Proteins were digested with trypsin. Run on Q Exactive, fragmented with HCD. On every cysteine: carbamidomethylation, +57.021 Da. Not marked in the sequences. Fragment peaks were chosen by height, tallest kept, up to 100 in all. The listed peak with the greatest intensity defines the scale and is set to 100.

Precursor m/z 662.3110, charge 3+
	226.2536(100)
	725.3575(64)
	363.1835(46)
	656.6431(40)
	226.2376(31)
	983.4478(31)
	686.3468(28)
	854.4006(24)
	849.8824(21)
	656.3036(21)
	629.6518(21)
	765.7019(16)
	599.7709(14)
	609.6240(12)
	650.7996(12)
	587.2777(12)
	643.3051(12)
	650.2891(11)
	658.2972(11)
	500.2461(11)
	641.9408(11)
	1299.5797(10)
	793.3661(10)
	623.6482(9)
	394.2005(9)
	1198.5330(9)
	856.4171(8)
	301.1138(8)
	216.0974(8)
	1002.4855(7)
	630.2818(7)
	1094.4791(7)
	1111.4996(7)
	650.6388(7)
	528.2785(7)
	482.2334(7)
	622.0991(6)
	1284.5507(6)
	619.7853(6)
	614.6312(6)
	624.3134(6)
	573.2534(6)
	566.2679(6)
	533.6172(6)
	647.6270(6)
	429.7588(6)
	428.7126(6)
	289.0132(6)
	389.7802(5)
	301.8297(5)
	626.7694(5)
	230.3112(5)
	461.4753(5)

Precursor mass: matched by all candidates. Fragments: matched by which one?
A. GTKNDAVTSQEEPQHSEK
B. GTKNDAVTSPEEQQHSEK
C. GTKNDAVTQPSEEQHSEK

A

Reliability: high, 99%
Ions assigned: 216.0974 is int. SQ, 301.1138 is int. NDA, 363.1835 is y3, 394.2005 is b8++, 428.7126 is b9-H2O++, 482.2334 is y4-H2O, 500.2461 is y4, 566.2679 is b11++, 587.2777 is b6, 599.7709 is y10++, 609.6240 is y16+++, 643.3051 is y17+++, 650.2891 is y11++, 656.3036 is p-H2O+++, 656.6431 is p-H2O+++ 13C, 686.3468 is b7, 725.3575 is y6, 849.8824 is y15++, 854.4006 is y7, 856.4171 is b9-H2O, 983.4478 is y8, 1002.4855 is b10, 1094.4791 is y9-NH3, 1111.4996 is y9, 1198.5330 is y10, 1299.5797 is y11